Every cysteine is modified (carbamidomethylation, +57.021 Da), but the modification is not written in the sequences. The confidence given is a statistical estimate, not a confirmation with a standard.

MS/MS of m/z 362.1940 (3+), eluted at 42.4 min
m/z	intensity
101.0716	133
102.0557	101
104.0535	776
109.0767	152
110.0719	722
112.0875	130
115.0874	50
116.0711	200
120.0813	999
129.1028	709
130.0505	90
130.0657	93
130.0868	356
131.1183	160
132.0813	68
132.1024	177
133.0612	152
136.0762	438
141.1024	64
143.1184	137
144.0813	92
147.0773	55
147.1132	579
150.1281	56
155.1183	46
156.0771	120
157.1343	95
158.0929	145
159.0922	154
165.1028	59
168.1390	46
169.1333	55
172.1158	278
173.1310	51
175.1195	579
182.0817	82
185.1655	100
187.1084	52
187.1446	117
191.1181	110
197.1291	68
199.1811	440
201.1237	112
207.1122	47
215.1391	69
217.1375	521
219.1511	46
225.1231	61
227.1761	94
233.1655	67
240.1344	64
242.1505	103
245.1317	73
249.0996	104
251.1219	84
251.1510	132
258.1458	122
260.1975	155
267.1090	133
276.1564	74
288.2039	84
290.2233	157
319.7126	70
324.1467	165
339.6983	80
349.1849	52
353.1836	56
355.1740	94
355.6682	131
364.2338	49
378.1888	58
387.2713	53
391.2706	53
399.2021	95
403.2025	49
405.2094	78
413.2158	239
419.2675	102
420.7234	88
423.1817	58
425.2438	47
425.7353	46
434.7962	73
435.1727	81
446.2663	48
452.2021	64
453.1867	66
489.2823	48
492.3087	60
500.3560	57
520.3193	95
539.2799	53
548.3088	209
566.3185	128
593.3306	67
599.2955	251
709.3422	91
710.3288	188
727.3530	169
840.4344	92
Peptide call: MLLQWHEK, probability 99%
Modified residues: none | Calculated monoisotopic mass: 1083.5535 Da | Error: +6.1 ppm | Share of listed intensity explained: 40% | Backbone bonds with an ion: 6 of 7 | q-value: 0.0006 | Observed mass: 1083.560 Da | Residues whose order the peaks leave open: M1-L2
Peak labels: 101.07 [imm(Q)], 102.06 [imm(E)], 104.05 [imm(M)], 110.07 [imm(H)], 129.10 [y1-H2O], 130.09 [y1-NH3], 147.11 [y1], 159.09 [imm(W)], 207.11 [y3^2], 217.14 [a2], 245.13 [b2], 258.15 [y2-H2O], 276.16 [y2], 355.17 [y5-H2O^2], 355.67 [y5-NH3^2], 405.21 [b6^2], 413.22 [y3], 420.72 [y6^2], 452.20 [int. QWH], 453.19 [int. WHE], 599.30 [y4], 709.34 [y5-H2O], 710.33 [y5-NH3], 727.35 [y5], 840.43 [y6]

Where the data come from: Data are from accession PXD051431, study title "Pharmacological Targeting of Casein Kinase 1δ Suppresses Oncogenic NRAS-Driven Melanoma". This sample is of Homo sapiens origin. Recorded for this sample: strain: SK-MEL-103; material: cells; treatment: bait: FLAG-S-NRAS Q61R; extract: tandem affinity purification (anti-FLAG then S-protein). Protease used: trypsin. Fragmentation: HCD; instrument: Q Exactive.